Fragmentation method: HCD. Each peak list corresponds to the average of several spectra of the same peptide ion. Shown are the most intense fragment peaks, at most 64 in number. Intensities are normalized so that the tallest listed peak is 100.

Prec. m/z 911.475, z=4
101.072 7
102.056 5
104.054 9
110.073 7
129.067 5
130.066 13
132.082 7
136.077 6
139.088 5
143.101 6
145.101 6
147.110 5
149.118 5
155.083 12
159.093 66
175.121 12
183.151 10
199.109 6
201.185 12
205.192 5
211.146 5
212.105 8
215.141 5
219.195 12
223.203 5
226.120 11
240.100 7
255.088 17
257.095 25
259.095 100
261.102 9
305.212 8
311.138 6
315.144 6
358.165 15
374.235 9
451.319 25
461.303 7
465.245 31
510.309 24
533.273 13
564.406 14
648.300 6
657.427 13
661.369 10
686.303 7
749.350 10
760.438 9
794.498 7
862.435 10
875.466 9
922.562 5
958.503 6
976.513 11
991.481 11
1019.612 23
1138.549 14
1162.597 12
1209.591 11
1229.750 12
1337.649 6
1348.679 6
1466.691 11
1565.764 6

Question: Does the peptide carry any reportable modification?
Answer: Yes, the peptide has an iTRAQ 8-plex tag on the N-terminus, carbamidomethylation on C1 and an iTRAQ 8-plex tag on K27.

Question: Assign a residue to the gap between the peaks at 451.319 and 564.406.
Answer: It works out to 113.087, which fits leucine or isoleucine (L/I) (residue mass 113.084).

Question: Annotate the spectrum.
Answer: [(451.319, "y1+"), (564.406, "y2+"), (794.498, "y4+"), (922.562, "y6+"), (1019.612, "y7+"), (510.309, "y7++"), (1229.750, "y9+"), (465.245, "b1+"), (661.369, "b3+"), (760.438, "b4+"), (875.466, "b5+"), (976.513, "b6+"), (1162.597, "b7+"), (1348.679, "b8+"), (958.503, "b6-H2O+"), (226.120, "PGA internal"), (101.072, "Q immonium"), (102.056, "E immonium"), (104.054, "M immonium"), (159.093, "W immonium"), (305.212, "whole tag")]

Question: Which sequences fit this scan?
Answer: [iTRAQ8plex]-C[Carbamidomethyl]PVVDTWWQTETGGFMITPLPGATELK[iTRAQ8plex] 99%

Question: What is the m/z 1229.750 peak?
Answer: The identity of the m/z 1229.750 peak is y9+: the last 9 residues (PLPGATELK), charge 1+.

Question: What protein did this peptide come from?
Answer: Acetyl-coenzyme A synthetase (acs, P27550), residues 407 to 433.

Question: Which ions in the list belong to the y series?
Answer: y1, y2, y4, y6, y7 and y9.

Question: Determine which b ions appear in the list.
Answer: b1, b3, b4, b5, b6, b7 and b8.